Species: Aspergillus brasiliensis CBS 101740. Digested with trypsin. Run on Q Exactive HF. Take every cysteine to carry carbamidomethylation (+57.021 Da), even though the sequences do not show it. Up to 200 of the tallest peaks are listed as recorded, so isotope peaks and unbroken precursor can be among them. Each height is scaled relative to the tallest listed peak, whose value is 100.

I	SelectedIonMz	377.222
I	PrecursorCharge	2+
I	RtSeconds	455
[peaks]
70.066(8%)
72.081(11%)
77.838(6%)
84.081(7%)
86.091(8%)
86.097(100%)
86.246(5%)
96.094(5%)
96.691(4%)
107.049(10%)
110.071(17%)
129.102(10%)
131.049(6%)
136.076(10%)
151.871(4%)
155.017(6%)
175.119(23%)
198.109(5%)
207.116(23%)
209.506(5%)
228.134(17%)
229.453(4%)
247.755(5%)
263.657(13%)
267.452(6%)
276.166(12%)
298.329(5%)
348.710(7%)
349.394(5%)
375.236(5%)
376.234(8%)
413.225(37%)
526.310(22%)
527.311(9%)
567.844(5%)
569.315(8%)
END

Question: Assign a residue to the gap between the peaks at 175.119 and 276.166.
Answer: The gap amounts to 101.047; the matching residue is threonine (T) at residue mass 101.048.

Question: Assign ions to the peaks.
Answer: 86.097 immonium L/I, 110.071 immonium H, 175.119 y1, 228.134 b3, 263.657 y4 2+, 276.166 y2, 348.710 y6 2+, 413.225 y3, 526.310 y4, 527.311 y4 13C

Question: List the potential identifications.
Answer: GGLIHTR [98%]

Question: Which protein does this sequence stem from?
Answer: D-lactate dehydrogenase (ASPBRDRAFT_39709, A0A1L9US50), residues 239 to 245.

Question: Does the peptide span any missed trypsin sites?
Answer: Count: 0.

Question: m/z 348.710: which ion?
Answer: The peak at m/z 348.710 is y6 2+: the last 6 residues (GLIHTR), charge 2+.